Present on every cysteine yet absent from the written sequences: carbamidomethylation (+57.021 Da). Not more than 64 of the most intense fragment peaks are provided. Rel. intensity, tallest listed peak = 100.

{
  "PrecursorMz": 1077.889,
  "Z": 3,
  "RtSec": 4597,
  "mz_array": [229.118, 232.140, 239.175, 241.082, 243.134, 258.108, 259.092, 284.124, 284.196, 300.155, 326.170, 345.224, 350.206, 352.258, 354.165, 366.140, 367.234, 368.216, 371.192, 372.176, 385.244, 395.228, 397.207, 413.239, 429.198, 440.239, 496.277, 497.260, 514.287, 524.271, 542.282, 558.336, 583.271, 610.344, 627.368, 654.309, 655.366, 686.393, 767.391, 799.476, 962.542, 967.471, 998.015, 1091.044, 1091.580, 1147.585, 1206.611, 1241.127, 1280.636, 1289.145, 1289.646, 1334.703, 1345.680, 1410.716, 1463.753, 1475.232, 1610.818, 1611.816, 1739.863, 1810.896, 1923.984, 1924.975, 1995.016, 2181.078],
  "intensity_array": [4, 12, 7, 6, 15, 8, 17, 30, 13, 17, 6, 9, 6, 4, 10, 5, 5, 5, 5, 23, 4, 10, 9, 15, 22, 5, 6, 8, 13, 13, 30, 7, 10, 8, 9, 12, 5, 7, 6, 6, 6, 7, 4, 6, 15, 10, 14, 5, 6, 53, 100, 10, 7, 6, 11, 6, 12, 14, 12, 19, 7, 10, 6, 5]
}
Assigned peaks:
- DL internal, 229.118
- y2, 232.140
- EE-H2O internal, 241.082
- IE internal, 243.134
- GEA internal, 258.108
- EE internal, 259.092
- PAD internal, 284.124
- b3, 284.196
- GIE internal, 300.155
- y3, 345.224
- IEE-H2O internal, 354.165
- LGEA internal, 371.192
- IEE internal, 372.176
- a4, 385.244
- b4-H2O, 395.228
- LPAD internal, 397.207
- b4, 413.239
- GIEE internal, 429.198
- a5, 514.287
- b5-H2O, 524.271
- b5, 542.282
- y5, 558.336
- PADLGE internal, 583.271
- a6, 627.368
- b6, 655.366
- y6, 686.393
- y7, 799.476
- y8, 962.542
- y17 2+, 998.015
- y19 2+, 1091.044
- y9, 1091.580
- y20 2+, 1147.585
- y10, 1206.611
- y23-NH3 2+, 1280.636
- y23 2+, 1289.145
- y23 2+ isotope, 1289.646
- y11, 1334.703
- y24 2+, 1345.680
- y12, 1463.753
- y13, 1610.818
- y13 isotope, 1611.816
- y14, 1739.863
- y15, 1810.896
- y16, 1923.984
- y16 isotope, 1924.975
- y17, 1995.016
- y19, 2181.078
Call: LGIEELPADLGEALAEFEKDEYLQNVLGR
Posterior probability: 0.99
Also possible: none
Modifications: none; Formula: C144H227N35O49; Species: Roseburia intestinalis; Observed mass: 3230.645 Da

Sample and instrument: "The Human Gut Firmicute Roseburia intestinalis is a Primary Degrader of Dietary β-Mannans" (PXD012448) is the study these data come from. The sample originates from Roseburia intestinalis L1-82. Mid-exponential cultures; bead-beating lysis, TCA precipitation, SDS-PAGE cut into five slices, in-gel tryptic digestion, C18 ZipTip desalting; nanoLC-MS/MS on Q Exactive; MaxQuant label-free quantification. Protease: trypsin. Fragmentation: HCD; instrument: Q Exactive.